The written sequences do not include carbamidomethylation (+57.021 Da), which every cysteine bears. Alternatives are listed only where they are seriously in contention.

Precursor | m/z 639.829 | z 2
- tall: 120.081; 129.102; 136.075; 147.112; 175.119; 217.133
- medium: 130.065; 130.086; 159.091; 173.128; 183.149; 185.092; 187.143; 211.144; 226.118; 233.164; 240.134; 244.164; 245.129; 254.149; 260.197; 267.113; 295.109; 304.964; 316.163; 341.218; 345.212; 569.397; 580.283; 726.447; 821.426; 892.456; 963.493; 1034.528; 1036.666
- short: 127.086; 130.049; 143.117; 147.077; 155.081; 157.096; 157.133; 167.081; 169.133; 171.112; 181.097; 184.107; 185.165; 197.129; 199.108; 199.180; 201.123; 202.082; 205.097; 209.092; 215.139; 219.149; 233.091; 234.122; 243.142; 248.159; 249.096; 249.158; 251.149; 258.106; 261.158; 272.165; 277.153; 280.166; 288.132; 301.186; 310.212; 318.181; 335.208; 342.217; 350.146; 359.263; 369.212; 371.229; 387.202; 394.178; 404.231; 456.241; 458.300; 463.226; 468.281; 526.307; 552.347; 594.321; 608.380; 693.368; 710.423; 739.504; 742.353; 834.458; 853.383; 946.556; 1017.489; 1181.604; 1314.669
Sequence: PFAAAQIGNSFR, high, 99%
PTMs: none; Calculated mass: 1277.6517 Da; Intensity explained: 28%; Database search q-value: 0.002; Species: Mus musculus; Peptide ends: one end was not made by the enzyme
Fragment matches: immonium F 120.081 | y1 175.119 | a2 217.133 | b2 245.129 | b3 316.163 | b4 387.202 | y5 580.283 | y6 693.368 | y7 821.426 | y8 892.456 | y9 963.493 | y10 1034.528 | y11 1181.604

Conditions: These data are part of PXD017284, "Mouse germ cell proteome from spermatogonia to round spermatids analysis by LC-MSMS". The sample material stems from Mus musculus. Conditions of this sample: material: male germ cells; fraction: fraction 5. The sample was digested using trypsin. Spectra were acquired by HCD fragmentation; the instrument was Q Exactive HF.